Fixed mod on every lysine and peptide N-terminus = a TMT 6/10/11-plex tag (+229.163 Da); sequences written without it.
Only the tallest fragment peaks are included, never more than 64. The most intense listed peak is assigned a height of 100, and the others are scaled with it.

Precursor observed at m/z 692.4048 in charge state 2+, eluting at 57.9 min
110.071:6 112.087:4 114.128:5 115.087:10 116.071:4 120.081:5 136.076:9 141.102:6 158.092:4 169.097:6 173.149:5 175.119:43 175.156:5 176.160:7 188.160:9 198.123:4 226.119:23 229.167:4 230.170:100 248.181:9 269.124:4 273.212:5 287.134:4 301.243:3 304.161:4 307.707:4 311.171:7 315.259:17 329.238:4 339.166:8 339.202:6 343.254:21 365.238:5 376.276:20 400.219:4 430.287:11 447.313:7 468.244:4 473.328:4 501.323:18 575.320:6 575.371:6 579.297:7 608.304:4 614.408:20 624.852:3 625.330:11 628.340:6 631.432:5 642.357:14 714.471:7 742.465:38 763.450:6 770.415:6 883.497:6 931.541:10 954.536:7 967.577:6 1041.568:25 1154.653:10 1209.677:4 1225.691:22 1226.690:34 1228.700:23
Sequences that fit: {"LSALQPQIER": 0.99}
Mods: only the fixed ones; Molecular formula: C58[13C]4H107N16[15N]O18; Precursor mass error: -9.7 ppm; Backbone bonds with an ion: 8 of 9; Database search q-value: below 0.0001; Protein match: Dystrophin (DMD, A0A9L0RJK9); Organism: Equus caballus
Ion assignments: R-NH3 immonium 112.09 | y1-NH3 158.09 | y1 175.12 | intact tag 230.17 | y2-NH3 287.13 | y2 304.16 | a1 315.26 | internal LQP 339.20 | b1 343.25 | y3-NH3 400.22 | b2 430.29 | internal PQIE 468.24 | a3 473.33 | b3 501.32 | b4 614.41 | y5-NH3 625.33 | y5 642.36 | a5 714.47 | b5 742.47 | y6 770.42 | y7 883.50 | y8 954.54 | b7 967.58 | y9 1041.57

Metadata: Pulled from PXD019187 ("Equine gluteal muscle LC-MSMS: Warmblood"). Species sampled: Equus caballus. Sample details: strain: Warmblood; material: gluteus medius muscle; mixed groups: myofibrillar myopathy and control horses in one TMT10 set; extract: RIPA buffer protein extract, tryptic peptides. Proteolysis: trypsin. Acquisition was done on Q Exactive HF.